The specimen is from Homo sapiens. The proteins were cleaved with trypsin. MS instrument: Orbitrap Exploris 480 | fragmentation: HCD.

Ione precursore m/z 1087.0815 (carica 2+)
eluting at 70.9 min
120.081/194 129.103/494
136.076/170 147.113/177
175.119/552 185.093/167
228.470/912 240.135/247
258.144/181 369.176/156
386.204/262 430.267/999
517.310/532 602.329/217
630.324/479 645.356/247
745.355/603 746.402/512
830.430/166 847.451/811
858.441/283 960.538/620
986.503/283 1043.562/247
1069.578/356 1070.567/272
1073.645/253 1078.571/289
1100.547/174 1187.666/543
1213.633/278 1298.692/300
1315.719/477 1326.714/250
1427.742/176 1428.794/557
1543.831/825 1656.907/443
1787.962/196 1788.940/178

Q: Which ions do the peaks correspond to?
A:
y1 +K: 147.113
y4 +PSV: 430.267
y6 +QS: 645.356
y7 +T: 746.402
y8 +T: 847.451
y9 +L: 960.538
y11 +NL: 1187.666
y12 +Q: 1315.719
y13 +L: 1428.794
y14 +D: 1543.831
y15 +I: 1656.907
y16 +M: 1787.962
b2 +KE: 258.144
b3 +Q: 386.204
b5 +MI: 630.324
b6 +D: 745.355
b7 +L: 858.441
b8 +Q: 986.503
b9 +N: 1100.547
b10 +L: 1213.633
b11 +L: 1326.714
b12 +T: 1427.742
y1-H2O: 129.103
y8-NH3: 830.430
y12-NH3: 1298.692
b2-H2O: 240.135
b3-NH3: 369.176
parent-NH3^2: 1078.571
int SP: 185.093

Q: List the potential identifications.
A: KEQMIDLQNLLTTQSPSVK [0.99]

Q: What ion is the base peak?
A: Peak m/z 430.267 -> y4: the last 4 residues (PSVK), charge 1+.